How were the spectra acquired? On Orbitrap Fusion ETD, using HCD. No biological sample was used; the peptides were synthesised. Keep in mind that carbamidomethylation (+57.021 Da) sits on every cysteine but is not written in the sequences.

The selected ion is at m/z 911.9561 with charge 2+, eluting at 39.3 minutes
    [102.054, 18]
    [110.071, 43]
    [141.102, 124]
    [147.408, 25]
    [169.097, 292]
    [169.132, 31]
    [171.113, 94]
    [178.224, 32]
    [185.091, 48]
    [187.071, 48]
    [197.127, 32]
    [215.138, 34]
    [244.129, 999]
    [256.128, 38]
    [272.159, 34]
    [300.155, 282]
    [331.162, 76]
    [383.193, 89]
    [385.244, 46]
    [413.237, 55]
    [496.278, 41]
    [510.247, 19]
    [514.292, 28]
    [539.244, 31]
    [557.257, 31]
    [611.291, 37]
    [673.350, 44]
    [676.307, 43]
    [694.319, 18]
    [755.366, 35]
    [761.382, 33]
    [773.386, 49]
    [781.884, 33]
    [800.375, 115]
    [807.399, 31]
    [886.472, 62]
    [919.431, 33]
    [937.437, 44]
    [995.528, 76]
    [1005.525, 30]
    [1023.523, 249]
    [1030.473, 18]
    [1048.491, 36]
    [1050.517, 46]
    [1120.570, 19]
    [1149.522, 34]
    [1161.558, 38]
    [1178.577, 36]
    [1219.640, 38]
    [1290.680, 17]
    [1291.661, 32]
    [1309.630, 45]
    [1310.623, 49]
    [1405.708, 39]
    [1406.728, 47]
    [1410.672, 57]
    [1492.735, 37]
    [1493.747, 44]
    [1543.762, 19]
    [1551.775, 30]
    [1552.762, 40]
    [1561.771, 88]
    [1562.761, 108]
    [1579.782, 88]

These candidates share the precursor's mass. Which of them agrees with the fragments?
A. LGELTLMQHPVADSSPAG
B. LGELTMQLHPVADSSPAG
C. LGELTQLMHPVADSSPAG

B - LGELTMQLHPVADSSPAG. A count of matched b and y ions gives 18 for A, 21 for B and 18 for C.

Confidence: secure, 99%
Labelled peaks: y3+ 244.129, y4+ 331.162, y9+ 800.375, y10+ 937.437, y11+ 1050.517, y12+ 1178.577, y13+ 1309.630, y14+ 1410.672, b2+ 171.113, b3+ 300.155, b4+ 413.237, b5+ 514.292, b7+ 773.386, b8+ 886.472, b9+ 1023.523, b10+ 1120.570, b11+ 1219.640, b12+ 1290.680, b13+ 1405.708, b14+ 1492.735, b15+ 1579.782, y10-H2O+ 919.431, y12-NH3+ 1161.558, b5-H2O+ 496.278, b7-H2O+ 755.366, b9-H2O+ 1005.525, b15-H2O+ 1561.771, b15-NH3+ 1562.761, b15-NH3++ 781.884, a3+ 272.159, a4+ 385.244, a9+ 995.528, a15+ 1551.775, int. PA-CO 141.102, int. PA 169.097, int. PV-CO 169.132, int. SP 185.091, int. GE 187.071, int. PV 197.127, int. LT 215.138, int. SPA 256.128, int. PVAD 383.193, int. MQLH 510.247, int. PVADSS 557.257, imm(E) 102.054, imm(H) 110.071, y13+ iso1 1310.623, b13+ iso1 1406.728, b14+ iso1 1493.747, a15+ iso1 1552.762